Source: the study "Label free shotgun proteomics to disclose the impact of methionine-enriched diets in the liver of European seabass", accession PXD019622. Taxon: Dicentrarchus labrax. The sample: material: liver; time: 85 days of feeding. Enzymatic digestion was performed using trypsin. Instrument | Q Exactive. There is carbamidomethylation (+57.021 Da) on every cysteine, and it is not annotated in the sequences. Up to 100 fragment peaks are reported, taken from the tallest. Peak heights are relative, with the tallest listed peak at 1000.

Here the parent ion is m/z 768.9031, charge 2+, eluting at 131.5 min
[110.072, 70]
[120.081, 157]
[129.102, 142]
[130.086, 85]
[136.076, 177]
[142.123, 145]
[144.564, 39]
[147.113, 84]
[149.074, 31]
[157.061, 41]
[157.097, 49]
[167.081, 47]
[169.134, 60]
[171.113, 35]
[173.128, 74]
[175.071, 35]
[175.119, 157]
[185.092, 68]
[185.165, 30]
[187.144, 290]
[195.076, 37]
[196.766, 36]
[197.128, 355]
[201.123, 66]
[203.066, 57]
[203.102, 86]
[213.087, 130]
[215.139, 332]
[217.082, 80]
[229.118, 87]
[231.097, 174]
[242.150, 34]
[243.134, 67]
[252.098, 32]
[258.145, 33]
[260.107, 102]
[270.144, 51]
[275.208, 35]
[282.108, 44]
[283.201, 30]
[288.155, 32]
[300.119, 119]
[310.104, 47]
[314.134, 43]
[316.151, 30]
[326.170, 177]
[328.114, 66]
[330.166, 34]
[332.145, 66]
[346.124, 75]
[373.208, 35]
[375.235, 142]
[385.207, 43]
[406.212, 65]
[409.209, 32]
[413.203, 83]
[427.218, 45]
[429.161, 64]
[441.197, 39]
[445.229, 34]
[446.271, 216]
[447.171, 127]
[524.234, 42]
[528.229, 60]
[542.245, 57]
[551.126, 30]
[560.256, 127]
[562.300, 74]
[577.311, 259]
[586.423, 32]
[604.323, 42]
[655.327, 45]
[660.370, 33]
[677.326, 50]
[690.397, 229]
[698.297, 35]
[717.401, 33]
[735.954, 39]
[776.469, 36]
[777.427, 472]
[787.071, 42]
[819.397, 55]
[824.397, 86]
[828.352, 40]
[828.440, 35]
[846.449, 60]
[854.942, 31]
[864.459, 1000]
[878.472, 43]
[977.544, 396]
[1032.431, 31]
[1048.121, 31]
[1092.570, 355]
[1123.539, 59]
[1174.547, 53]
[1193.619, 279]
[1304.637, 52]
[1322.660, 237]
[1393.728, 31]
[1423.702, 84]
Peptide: ITETDLSSLMASIR
Confidence: confident, 99%
Modifications: none; Elemental formula: C64H113N17O24S; Monoisotopic mass: 1535.7865 Da; Precursor mass error: +3.3 ppm; Matched intensity: 67%; Bond coverage: 12 of 13; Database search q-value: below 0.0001; Organism: Dicentrarchus labrax
Assignments:
m/z 157.061: internal SS-H2O
m/z 173.128: internal LS-CO
m/z 175.071: internal SS
m/z 175.119: y1
m/z 187.144: a2
m/z 197.128: b2-H2O
m/z 201.123: internal LS
m/z 203.102: internal TE-CO
m/z 213.087: internal TE-H2O
m/z 215.139: b2
m/z 217.082: internal TD
m/z 229.118: internal DL
m/z 231.097: internal TE
m/z 270.144: internal LSS-H2O
m/z 288.155: internal LSS
m/z 314.134: internal TET-H2O
m/z 316.151: internal DLS
m/z 326.170: b3-H2O
m/z 328.114: internal ETD-H2O
m/z 330.166: internal TDL
m/z 332.145: internal TET
m/z 346.124: internal ETD
m/z 375.235: y3
m/z 427.218: b4-H2O
m/z 445.229: b4
m/z 446.271: y4
m/z 447.171: internal TETD
m/z 542.245: b5-H2O
m/z 560.256: b5
m/z 577.311: y5
m/z 655.327: b6-H2O
m/z 690.397: y6
m/z 777.427: y7
m/z 846.449: y8-H2O
m/z 864.459: y8
m/z 977.544: y9
m/z 1092.570: y10
m/z 1193.619: y11
m/z 1322.660: y12
m/z 1423.702: y13